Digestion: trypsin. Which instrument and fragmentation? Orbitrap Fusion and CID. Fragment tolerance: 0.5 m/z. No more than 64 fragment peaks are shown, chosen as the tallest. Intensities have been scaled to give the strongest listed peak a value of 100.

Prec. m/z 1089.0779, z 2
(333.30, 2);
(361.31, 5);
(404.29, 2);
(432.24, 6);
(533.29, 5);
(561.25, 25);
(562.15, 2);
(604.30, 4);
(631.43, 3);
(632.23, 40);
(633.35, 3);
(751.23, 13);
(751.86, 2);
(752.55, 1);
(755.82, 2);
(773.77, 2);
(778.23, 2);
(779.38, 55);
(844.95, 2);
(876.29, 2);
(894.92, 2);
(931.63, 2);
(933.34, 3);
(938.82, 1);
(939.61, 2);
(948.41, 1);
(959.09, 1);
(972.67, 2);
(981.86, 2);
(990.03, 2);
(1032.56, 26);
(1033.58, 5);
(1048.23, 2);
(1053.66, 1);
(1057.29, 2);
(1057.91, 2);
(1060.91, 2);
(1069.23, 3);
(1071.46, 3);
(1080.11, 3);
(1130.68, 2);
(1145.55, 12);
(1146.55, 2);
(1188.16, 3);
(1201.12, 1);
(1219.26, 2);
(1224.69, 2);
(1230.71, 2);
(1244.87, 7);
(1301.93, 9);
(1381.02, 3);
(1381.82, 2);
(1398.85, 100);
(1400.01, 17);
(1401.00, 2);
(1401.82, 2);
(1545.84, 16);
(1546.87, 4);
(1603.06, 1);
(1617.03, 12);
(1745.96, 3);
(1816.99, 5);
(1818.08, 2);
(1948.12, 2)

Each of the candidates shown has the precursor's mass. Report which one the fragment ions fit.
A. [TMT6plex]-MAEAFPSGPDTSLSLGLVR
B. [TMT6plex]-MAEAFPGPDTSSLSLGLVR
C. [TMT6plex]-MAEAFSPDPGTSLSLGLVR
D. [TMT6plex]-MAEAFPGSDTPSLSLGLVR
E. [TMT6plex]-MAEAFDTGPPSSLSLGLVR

B.

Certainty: 99%
Explained peaks:
931.63	y9
1032.56	y10
1244.87	y12
1301.93	y13
1398.85	y14
1545.84	y15
1617.03	y16
1745.96	y17
1816.99	y18
361.31	b1
432.24	b2
561.25	b3
632.23	b4
779.38	b5
876.29	b6
933.34	b7
1145.55	b9
1130.68	y11-NH3
404.29	a2
533.29	a3
604.30	a4
751.23	a5
1080.11	precursor-H2O 2+
562.15	b3 isotope
633.35	b4 isotope
1033.58	y10 isotope
1146.55	b9 isotope
1400.01	y14 isotope
1546.87	y15 isotope
1818.08	y18 isotope